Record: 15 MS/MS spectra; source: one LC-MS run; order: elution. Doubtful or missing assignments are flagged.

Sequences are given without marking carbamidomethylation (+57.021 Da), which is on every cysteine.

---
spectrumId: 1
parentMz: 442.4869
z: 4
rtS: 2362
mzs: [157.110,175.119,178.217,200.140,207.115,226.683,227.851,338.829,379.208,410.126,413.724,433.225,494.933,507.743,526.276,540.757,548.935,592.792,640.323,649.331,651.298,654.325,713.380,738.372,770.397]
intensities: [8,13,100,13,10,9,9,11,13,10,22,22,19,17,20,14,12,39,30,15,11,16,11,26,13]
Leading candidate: NLK[+114.0429]LGIHEDSTNRR, probable, 90%
Precursor error: +0.1 ppm
Species: Homo sapiens
Annotation:
157.110,y1-H2O
175.119,y1
200.140,a2
338.829,y8^3
433.225,y11^3
507.743,y8^2
592.792,y10^2
640.323,y11-H2O^2
649.331,y11^2
770.397,y12^2

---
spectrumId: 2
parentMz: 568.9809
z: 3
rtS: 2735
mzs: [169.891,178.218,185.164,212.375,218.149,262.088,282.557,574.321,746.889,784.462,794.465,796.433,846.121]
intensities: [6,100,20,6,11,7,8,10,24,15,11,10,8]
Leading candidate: IVK[+114.0429]EAHEPLAVADAK, probable, 90%
Precursor error: +0.1 ppm
Species: Homo sapiens
Annotation:
185.164,a2
218.149,y2
574.321,y6
746.889,y13^2
784.462,y8
796.433,y14^2

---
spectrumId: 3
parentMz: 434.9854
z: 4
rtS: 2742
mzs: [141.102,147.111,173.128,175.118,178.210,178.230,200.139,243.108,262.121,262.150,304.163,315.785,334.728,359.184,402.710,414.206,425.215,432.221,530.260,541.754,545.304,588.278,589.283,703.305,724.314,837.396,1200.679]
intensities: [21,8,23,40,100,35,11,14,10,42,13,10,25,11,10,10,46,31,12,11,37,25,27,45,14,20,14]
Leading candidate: GAHHYTGLLK[+114.0429]LQER, probable, 90%
Precursor error: +0.4 ppm
Species: Homo sapiens
Annotation:
175.118,y1
304.163,y2
414.206,y3-H2O
432.221,y3
545.304,y4
724.314,b7
837.396,b8

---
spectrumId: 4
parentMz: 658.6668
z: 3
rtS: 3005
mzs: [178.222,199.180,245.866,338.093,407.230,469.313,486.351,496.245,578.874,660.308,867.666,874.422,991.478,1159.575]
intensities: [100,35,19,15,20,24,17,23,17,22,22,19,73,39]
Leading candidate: LLK[+114.0429]WCPAPDCHHVVK, probable, 90%
Precursor error: +1.1 ppm
Species: Homo sapiens
Annotation:
199.180,a2
469.313,b3
496.245,y8^2
660.308,y11^2
874.422,y13^2
991.478,y8
1159.575,y10

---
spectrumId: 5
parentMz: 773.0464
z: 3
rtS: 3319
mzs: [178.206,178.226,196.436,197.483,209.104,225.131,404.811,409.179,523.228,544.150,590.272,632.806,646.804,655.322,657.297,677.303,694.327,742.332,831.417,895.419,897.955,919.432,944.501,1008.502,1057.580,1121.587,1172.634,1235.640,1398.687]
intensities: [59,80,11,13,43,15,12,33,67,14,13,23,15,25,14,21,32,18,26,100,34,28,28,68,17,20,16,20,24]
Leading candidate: HAAENPGK[+114.0429]YNILGTNTIM[+15.9949]DK, probable, 90%
Precursor error: +0.2 ppm
Species: Homo sapiens
Annotation:
209.104,b2
409.179,b4
523.228,b5
590.272,b10-NH3^2
646.804,b11-NH3^2
655.322,b11^2
677.303,b7
831.417,y8-CH4SO
895.419,y8
897.955,y15^2
919.432,b8
944.501,y9-CH4SO
1008.502,y9
1121.587,y10
1235.640,y11
1398.687,y12

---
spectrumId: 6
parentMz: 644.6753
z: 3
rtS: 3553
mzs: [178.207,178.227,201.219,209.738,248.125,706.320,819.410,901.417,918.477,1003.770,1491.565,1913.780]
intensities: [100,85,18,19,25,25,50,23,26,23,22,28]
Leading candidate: STMKPVQK[+114.0429]VLEDSDLK, uncertain, 45% / STMK[+114.0429]PVQKVLEDSDLK, outside chance, 10% / another sequence or form, uncertain, 45%
Annotation for the first candidate:
706.320,y6
819.410,y7
918.477,y8

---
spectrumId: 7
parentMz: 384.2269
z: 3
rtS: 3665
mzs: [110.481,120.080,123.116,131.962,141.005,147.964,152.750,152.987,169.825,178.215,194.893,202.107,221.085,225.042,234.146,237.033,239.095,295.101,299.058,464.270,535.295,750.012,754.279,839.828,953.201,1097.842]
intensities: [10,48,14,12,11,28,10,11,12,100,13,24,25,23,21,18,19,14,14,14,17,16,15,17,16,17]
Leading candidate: K[+114.0429]LFIGMISK, probable, 90%
Precursor error: +0.8 ppm
Species: Homo sapiens
Annotation:
120.080,imm F
234.146,y2
535.295,y5

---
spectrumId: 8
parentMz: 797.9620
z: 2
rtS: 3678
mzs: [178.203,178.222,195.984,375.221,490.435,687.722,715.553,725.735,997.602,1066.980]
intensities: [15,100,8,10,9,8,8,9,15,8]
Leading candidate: EVAAQVK[+114.0429]APLVLKD, outside chance, 35% / EVAAQVKAPLVLK[+114.0429]D, outside chance, 25% / another sequence or form, uncertain, 40%
Annotation for the first candidate:
375.221,y3
997.602,y8

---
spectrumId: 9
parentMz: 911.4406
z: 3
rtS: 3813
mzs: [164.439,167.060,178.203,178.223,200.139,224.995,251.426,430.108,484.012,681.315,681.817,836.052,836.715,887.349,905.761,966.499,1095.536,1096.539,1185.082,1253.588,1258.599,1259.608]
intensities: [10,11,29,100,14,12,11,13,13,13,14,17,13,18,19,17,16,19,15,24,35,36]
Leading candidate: NLHDALSGHTSNNIYEAVK[+114.0429]YSER, uncertain, 60% / another sequence or form, uncertain, 40%
Annotation:
200.139,a2
681.315,b13^2
681.817,b13^2 isotope
905.761,parent-NH3^3
966.499,y7
1095.536,y8
1096.539,y8 isotope
1258.599,y9
1259.608,y9 isotope

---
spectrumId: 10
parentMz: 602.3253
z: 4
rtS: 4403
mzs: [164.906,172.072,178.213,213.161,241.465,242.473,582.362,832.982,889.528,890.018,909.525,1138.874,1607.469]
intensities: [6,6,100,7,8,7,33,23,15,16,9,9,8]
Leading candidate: GNEEAQIFRPLK[+114.0429]FNTTSVIK, uncertain, 55% / GNEEAQIFRPLKFNTTSVIK[+114.0429], outside chance, 5% / another sequence or form, uncertain, 40%
Annotation for the first candidate:
172.072,b2
832.982,y13^2
889.528,y14^2

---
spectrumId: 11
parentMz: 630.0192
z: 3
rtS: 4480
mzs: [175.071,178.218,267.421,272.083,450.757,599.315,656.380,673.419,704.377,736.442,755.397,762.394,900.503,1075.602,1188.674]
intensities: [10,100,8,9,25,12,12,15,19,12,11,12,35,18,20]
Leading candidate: LIK[+114.0429]NIEYPVDLEISK, uncertain, 60% / another sequence or form, uncertain, 40%
Annotation:
450.757,y8^2
599.315,int(K[+114.0429]NIE)
704.377,y6
762.394,b12-H2O^2
900.503,y8

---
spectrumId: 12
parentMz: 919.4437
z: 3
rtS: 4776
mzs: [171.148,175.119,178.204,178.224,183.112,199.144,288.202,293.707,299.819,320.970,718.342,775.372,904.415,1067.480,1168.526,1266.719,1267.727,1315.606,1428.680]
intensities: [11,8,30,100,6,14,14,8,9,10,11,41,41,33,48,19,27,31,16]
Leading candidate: VVTEK[+114.0429]SPTDWALFTYEGNSNDIR, probable, 90%
Precursor error: +0.1 ppm
Species: Homo sapiens
Annotation:
171.148,a2
175.119,y1
199.144,b2
288.202,y2
718.342,y6
775.372,y7
904.415,y8
1067.480,y9
1168.526,y10
1315.606,y11
1428.680,y12

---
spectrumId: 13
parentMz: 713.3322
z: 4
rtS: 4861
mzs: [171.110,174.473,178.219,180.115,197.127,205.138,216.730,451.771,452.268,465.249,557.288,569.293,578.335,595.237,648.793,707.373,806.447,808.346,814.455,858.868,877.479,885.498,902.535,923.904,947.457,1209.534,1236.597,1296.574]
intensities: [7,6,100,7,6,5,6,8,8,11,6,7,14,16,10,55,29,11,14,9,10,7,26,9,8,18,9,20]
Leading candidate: HVDLLEVAQETDGFSGSDLK[+114.0429]EMCR, probable, 90%
Precursor error: +1.3 ppm
Species: Homo sapiens
Annotation:
465.249,b4
578.335,b5
595.237,y4
648.793,y10^2
707.373,b6
806.447,b7
808.346,y13^2
858.868,y14^2
877.479,b8
1209.534,y9
1296.574,y10

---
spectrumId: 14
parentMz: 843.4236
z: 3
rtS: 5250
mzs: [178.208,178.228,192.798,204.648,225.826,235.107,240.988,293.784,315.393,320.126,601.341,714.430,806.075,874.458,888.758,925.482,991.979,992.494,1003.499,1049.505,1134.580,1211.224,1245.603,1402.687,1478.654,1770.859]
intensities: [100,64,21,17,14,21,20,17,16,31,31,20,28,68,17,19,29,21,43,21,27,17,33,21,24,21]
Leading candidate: DFGLLHLEQTEK[+114.0429]ECLNQLAR, probable, 90%
Precursor error: +0.0 ppm
Species: Homo sapiens
Annotation:
235.107,a2
320.126,b3
601.341,y5
714.430,y6
874.458,y7
925.482,b8
991.979,y15^2
1003.499,y8

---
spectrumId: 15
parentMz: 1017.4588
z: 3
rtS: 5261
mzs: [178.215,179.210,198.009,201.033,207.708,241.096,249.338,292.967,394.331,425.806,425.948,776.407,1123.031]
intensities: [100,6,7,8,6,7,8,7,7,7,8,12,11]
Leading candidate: GSDCCLLTFSVDDSQSFQNLSNWK[+114.0429]K, uncertain, 55% / GSDCCLLTFSVDDSQSFQNLSNWKK[+114.0429], outside chance, 5% / another sequence or form, uncertain, 40%
Annotation for the first candidate:
776.407,y5
1123.031,y18^2

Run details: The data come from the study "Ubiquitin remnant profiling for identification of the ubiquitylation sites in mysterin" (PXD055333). Organism: Homo sapiens. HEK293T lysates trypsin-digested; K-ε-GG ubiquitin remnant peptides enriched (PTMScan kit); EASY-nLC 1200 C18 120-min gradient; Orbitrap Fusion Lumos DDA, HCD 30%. Sample details: strain: HEK293T; material: cells; genotype: mysterin RING finger and ATPase mutant (H4014N/K2426A/K2775A) overexpression; extract: K-ε-GG ubiquitin remnant peptide enrichment. Peptides were generated by digestion with trypsin. Spectra were recorded on Orbitrap Fusion Lumos using HCD fragmentation.